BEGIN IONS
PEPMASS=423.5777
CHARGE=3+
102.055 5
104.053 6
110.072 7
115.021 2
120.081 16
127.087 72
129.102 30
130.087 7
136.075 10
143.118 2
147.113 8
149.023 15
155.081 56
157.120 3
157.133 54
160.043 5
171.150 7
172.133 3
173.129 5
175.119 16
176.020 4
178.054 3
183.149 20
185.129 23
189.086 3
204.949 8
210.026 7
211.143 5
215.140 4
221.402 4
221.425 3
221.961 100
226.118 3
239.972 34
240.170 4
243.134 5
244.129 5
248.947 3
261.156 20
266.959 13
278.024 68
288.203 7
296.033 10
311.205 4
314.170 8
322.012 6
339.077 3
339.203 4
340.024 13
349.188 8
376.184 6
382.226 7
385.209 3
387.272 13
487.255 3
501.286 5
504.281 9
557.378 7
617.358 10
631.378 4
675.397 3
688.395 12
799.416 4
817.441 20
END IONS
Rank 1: GPIAIEAIKDNK
ID confidence: high
Elemental formula: C56H97N15O18
Calculated mass: 1267.7136 Da
Matched intensity: 35%
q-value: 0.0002
Precursor neutral mass: 1267.711 Da
Order not shown by the fragments: G1-P2
Assignments: y1 at 147.113 | y2 at 261.156 | y3 at 376.184 | y4 at 504.281 | y5 at 617.358 | y6 at 688.395 | y7 at 817.441 | y9++ at 501.286 | b2 at 155.081 | b4 at 339.203 | y1-H2O at 129.102 | y1-NH3 at 130.087 | y2-NH3 at 244.129 | y4-NH3 at 487.255 | a2 at 127.087 | a3 at 240.170 | a4 at 311.205 | int AIE at 314.170 | int AIEA at 385.209 | immonium E at 102.055

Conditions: Protease used: trypsin. Source instrument: Orbitrap Fusion. The software merged each recognised isotope cluster into one peak at charge 1.